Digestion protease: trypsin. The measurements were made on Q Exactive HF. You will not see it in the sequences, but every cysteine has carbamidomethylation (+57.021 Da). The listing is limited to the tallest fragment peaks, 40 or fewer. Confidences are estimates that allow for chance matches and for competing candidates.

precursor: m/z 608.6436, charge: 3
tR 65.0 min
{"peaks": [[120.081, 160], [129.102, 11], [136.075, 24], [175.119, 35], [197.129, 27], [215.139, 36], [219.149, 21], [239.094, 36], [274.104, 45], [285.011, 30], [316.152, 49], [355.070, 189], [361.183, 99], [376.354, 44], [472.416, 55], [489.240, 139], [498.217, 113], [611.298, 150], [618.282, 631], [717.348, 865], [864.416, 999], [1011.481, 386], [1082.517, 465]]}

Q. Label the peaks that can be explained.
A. 175.119 [y1 +R], 361.183 [y3 +GE], 489.240 [y4 +Q], 618.282 [y5 +E], 717.348 [y6 +V], 864.416 [y7 +F], 1011.481 [y8 +F], 1082.517 [y9 +A], 498.217 [b5-H2O], 611.298 [b6-H2O], 215.139 [a2], 274.104 [internal ASD], 120.081 [imm F]

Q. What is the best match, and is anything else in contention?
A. ELASDLLAFFVEQGER - 0.99

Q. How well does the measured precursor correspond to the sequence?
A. m/z (calc) = 608.6440; error = -0.6 ppm.

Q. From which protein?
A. Clathrin heavy chain (PPAR00522_LOCUS12783, A0A7S0V4E8, Polytomella parva), residues 1554 to 1569.

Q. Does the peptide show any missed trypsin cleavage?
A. Missed sites: 0.